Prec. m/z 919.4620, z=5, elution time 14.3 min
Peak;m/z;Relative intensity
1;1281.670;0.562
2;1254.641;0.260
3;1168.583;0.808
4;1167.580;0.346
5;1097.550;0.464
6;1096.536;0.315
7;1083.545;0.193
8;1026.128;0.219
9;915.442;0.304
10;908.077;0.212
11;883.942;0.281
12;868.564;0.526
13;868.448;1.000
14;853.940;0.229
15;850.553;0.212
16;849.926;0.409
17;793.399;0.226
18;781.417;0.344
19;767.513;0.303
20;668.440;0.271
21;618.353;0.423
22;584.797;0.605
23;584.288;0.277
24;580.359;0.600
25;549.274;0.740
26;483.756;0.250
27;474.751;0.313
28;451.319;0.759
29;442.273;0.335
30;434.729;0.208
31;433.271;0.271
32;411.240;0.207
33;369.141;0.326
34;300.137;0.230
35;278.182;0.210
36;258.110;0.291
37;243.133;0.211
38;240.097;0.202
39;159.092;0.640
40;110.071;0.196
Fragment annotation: 451.319 -> y1, 580.359 -> y2, 442.273 -> b1, 278.182 -> b2^2+, 668.440 -> b3, 767.513 -> b4, 868.564 -> b5, 849.926 -> b13^2+, 915.442 -> b14^2+, 850.553 -> b5-H2O, 110.071 -> imm H, 159.092 -> imm W
Call: [+304.2071]-HLIVTPSGC[+57.0215]GEQN[+0.9840]MIGMTPTVIAVHYLDETEQWEK[+304.2071] - 0.80; alternatively [+304.2071]-HLIVTPSGC[+57.0215]GEQ[+0.9840]NMIGMTPTVIAVHYLDETEQWEK[+304.2071] - 0.10
The peaks do not settle the modification site.

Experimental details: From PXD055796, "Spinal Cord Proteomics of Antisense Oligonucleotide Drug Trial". The material is from Homo sapiens. Recorded for this sample: run type: fraction series; material: spinal cord tissue; extract: high-pH reversed-phase peptide fraction; fraction: 87. Proteins were subjected to digestion with trypsin. Data were collected with HCD fragmentation on Orbitrap Astral.